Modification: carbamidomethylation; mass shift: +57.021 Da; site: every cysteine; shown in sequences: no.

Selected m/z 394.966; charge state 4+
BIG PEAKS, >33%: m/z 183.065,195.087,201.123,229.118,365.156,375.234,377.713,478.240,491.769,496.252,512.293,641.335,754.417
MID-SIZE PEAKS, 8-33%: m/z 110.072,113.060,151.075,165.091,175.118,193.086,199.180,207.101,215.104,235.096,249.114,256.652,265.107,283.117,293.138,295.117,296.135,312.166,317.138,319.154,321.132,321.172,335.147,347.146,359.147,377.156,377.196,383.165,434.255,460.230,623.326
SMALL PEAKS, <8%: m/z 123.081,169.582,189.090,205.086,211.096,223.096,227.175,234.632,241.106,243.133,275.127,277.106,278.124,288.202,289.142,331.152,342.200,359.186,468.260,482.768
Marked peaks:
m/z 175.12: y1 +R
m/z 288.20: y2 +I
m/z 375.23: y3 +S
m/z 512.29: y4 +H
m/z 256.65: y4(2+)
m/z 641.34: y5 +E
m/z 321.17: y5(2+)
m/z 754.42: y6 +I
m/z 377.71: y6(2+)
m/z 434.26: y7(2+) +L
m/z 491.77: y8(2+) +D
m/z 195.09: b2 +GH
m/z 296.14: b3 +T
m/z 383.17: b4 +S
m/z 496.25: b5 +I
m/z 623.33: y5-H2O
m/z 312.17: y5-H2O(2+)
m/z 482.77: y8-H2O(2+)
m/z 278.12: b3-H2O
m/z 365.16: b4-H2O
m/z 478.24: b5-H2O
m/z 199.18: internal-LI-CO
m/z 201.12: internal-SI
m/z 215.10: internal-VD
m/z 227.18: internal-LI
m/z 229.12: internal-DL
m/z 243.13: internal-IE
m/z 342.20: internal-DLI
m/z 110.07: Imm-H
Candidates:
  GHTSIVDLIEHSIR | 99%
Formula: C68H113N21O22
Explained intensity: 67%
Order not fixed by the main ion series: G1-H2

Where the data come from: Sampled organism(s): Homo sapiens. Dissociation method: HCD.